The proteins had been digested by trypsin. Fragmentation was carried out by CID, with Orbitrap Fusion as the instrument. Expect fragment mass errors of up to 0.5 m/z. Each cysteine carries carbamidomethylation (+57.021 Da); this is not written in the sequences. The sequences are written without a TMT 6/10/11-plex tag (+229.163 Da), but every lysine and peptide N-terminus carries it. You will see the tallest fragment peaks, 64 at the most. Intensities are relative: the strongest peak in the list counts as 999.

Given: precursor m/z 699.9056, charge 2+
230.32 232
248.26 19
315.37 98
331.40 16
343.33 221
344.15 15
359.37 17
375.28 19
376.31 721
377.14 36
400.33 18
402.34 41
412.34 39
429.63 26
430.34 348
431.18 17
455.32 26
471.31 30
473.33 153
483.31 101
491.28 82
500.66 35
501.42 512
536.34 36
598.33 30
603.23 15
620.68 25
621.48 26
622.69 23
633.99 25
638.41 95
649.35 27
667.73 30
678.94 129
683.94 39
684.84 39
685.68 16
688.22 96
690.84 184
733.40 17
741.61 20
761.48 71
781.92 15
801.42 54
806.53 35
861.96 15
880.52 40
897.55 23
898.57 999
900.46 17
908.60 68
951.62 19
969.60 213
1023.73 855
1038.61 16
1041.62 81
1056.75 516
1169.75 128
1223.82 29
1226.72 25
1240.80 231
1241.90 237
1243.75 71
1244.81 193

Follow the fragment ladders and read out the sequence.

The precursor has m/z 699.9056 and charge 2+, which gives a neutral mass of 1397.797 Da.

y ions in order from the C-terminus, measured from water plus a proton (19.018):
y1 376.31: +357.29 = K(+229.16)
y2 491.28: +114.97 = D
y3 638.41: +147.13 = F
y4 801.42: +163.01 = Y
y5 898.57: +97.15 = P
y6 969.60: +71.03 = A
y7 1056.75: +87.15 = S
Last y ion to MH+: 342.05 = L/I with the terminal +229.16

b series, read from the N-terminus, starting from a proton (1.007):
b1 343.33: +342.32 = L/I with the terminal +229.16
b2 430.34: +87.01 = S
b3 501.42: +71.08 = A
b4 598.33: +96.91 = P
b5 761.48: +163.15 = Y
b6 908.60: +147.12 = F
b7 1023.73: +115.13 = D
From the final b ion to the full peptide (MH+, water subtracted): 357.06 = K(+229.16)

The match is the peptide LSAPYFDK. Its calculated mass is 1397.796 Da. Note that the steps do not separate L from I.

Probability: 99%
Interpreted peaks: 315.37 (a1) | 343.33 (b1) | 376.31 (y1) | 377.14 (y1 M+1) | 402.34 (a2) | 412.34 (b2-H2O) | 430.34 (b2) | 431.18 (b2 M+1) | 473.33 (a3 or y2-H2O) | 483.31 (b3-H2O) | 491.28 (y2) | 501.42 (b3) | 598.33 (b4) | 621.48 (y3-NH3) | 638.41 (y3) | 690.84 (parent-H2O(2+)) | 761.48 (b5) | 801.42 (y4) | 880.52 (y5-H2O) | 898.57 (y5) | 908.60 (b6) | 951.62 (y6-H2O) | 969.60 (y6) | 1023.73 (b7) | 1038.61 (y7-H2O) | 1056.75 (y7)